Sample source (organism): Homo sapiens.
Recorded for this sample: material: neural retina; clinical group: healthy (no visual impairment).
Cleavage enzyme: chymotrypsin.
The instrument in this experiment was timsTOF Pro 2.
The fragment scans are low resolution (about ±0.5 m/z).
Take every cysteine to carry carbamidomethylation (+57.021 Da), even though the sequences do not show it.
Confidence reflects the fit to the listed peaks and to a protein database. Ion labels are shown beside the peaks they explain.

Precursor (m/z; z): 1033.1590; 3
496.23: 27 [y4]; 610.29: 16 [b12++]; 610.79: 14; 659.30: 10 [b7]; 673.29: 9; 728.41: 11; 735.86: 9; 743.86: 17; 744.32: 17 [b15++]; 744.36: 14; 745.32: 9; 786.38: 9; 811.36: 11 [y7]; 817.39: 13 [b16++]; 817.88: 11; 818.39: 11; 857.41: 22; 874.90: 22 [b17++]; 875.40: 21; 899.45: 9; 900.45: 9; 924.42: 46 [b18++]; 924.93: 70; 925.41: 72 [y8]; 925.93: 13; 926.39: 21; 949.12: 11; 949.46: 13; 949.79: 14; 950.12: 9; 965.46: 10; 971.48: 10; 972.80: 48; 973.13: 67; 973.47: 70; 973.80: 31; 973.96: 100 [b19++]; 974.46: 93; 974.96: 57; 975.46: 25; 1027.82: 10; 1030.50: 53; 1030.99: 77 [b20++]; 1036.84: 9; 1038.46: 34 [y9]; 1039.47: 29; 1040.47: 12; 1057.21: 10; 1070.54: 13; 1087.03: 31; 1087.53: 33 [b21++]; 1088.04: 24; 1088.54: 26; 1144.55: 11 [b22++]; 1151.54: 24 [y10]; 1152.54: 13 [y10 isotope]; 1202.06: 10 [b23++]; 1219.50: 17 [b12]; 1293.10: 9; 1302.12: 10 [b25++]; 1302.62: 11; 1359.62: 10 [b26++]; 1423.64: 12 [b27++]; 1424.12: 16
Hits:
1. AAAQADMESSKEPGLFDVVIINDSLDQAY (confidence 0.99)
Mods: none
Chemical formula: C134H209N33O49S
Monoisotopic mass: 3096.4598 Da
Backbone bonds with an ion: 14 of 28
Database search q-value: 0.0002
Protein: Guanylate kinase (GUK1, Q16774)
Residues: 150-178
Organism: Homo sapiens
Observed mass: 3096.455 Da
Order not fixed by the main ion series: A1-M7, E8-E12, P13-L15, S24-L25, A28-Y29